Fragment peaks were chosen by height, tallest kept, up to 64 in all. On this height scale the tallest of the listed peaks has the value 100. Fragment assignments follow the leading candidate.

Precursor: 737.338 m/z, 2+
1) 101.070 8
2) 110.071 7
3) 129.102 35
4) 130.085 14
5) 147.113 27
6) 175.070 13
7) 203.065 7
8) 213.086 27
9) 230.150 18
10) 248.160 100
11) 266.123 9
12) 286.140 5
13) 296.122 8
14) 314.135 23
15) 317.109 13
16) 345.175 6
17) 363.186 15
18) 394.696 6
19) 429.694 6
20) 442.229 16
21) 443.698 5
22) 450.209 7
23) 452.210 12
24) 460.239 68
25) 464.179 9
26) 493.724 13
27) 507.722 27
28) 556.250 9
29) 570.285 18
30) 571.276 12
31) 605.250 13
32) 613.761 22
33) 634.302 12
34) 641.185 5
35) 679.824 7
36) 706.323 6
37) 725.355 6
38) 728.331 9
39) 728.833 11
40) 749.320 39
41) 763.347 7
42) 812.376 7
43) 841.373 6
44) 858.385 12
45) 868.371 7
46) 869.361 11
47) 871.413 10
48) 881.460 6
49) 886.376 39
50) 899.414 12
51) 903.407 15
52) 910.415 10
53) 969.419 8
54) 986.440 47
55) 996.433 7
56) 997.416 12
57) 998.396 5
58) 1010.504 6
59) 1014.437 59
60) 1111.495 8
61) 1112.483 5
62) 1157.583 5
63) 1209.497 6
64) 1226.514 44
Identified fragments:
y(2)	248.160
y(4)	460.239
b(8)	1014.437
a(8)	986.440
b(10)	1226.514
b(6)	749.320
b(7)	886.376
y(1)-H2O	129.102
b(8)²⁺	507.722
y(1)	147.113
int PD	213.086
int PDT	314.135
b(10)²⁺	613.761
y(2)-H2O	230.150
y(5)-H2O	570.285
y(4)-H2O	442.229
y(3)	363.186
y(1)-NH3	130.085
b(10)-NH3²⁺	605.250
a(2)	175.070
b(3)	317.109
a(7)	858.385
b(8)-NH3	997.416
y(5)-NH3	571.276
b(7)-NH3	869.361
prec-NH3²⁺	728.833
b(9)²⁺	556.250
int HQ	266.123
prec-H2O²⁺	728.331
b(4)	464.179
immonium Q	101.070
b(9)	1111.495
int PDT-H2O	296.122
b(8)-H2O	996.433
b(2)	203.065
y(11)²⁺	679.824
immonium H	110.071
b(7)-H2O	868.371
y(8)	1010.504
b(10)-NH3	1209.497
y(7)	881.460
y(6)	725.355
y(3)-H2O	345.175
b(7)²⁺	443.698
Candidate sequences:
1. DSNFERHQPDTK | 99%
Intensity explained: 84%
Precursor neutral mass: 1472.661 Da

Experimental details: Recorded for this sample: run type: standard. MS/MS fragmentation: HCD. The peptides are synthetic standards.